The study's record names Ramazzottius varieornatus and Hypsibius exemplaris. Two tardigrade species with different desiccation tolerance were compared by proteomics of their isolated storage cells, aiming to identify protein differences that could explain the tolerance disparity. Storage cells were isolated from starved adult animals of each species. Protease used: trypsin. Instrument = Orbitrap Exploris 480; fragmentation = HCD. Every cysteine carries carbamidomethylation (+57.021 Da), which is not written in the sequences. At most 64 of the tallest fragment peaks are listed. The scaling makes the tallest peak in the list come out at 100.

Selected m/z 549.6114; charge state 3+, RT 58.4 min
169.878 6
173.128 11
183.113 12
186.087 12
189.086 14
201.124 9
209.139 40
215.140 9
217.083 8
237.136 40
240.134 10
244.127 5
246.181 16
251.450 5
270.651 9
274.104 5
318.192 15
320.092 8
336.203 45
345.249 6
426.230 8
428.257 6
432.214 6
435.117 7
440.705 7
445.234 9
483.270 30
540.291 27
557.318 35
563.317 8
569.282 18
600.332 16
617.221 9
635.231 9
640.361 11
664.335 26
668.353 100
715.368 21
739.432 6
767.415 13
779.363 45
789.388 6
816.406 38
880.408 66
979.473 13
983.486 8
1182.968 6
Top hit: HVVFGQVTDGM[Oxidation]DVVK
ID confidence: very high, 99%
Elemental formula: C72H115N19O23S
Precursor mass error: -0.6 ppm
Matched intensity: 79%
Cleavages seen: 10 of 14
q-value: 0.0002
Species: Ramazzottius varieornatus
Observed mass: 1645.812 Da
Order not shown by the fragments: H1-V2, G10-D12, V14-K15
Fragment matches: 246.18 y2, 345.25 y3, 173.13 y3^2, 664.34 y6, 779.36 y7, 880.41 y8, 440.71 y8^2, 979.47 y9, 237.14 b2, 336.20 b3, 483.27 b4, 540.29 b5, 270.65 b5^2, 668.35 b6, 767.42 b7, 983.49 b9, 600.33 y6-64, 816.41 y8-64, 318.19 b3-18, 426.23 b8-17^2, 209.14 a2, 640.36 a6, 183.11 int VT-18, 186.09 int GQ, 189.09 int TD-28, 201.12 int VT, 217.08 int TD, 274.10 int TDG, 320.09 int DGM[Oxidation], 435.12 int DGM[Oxidation]D